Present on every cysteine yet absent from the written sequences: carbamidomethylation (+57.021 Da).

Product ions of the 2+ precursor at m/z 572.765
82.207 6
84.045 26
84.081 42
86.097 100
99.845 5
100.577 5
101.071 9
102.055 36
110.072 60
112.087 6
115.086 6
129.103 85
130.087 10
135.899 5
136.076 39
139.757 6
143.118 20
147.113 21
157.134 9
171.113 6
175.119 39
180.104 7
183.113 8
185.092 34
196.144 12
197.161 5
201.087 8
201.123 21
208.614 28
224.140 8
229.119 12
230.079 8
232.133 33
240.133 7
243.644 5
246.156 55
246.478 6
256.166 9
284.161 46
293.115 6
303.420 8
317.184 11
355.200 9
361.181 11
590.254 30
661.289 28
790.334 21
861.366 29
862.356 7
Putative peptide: (ac)-AAVAEAGGDDAR [very strong, 99%]
Modified residues: acetylation on the N-terminus; Calculated mass: 1143.5156 Da; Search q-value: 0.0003; Protein: Glycerol-3-phosphate phosphatase (PGP, A0ABI7WIH8); Neutral mass: 1143.515 Da; Order taken from the database: A1-A2, G7-D9
Interpreted peaks: 84.045 -> Imm-E-H2O | 102.055 -> Imm-E | 112.087 -> Imm-R-NH3 | 175.119 -> y1 | 185.092 -> b2 | 230.079 -> int GGD | 246.156 -> y2 | 256.166 -> a3 | 284.161 -> b3 | 355.200 -> b4 | 361.181 -> y3 | 590.254 -> y6 | 661.289 -> y7 | 790.334 -> y8 | 861.366 -> y9

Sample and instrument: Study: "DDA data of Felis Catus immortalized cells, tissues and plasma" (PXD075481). Species: Felis catus. Experimental condition: material: brain tissue; health: healthy. The protein sample was treated with trypsin for digestion. Spectra were recorded on Q Exactive HF using HCD fragmentation.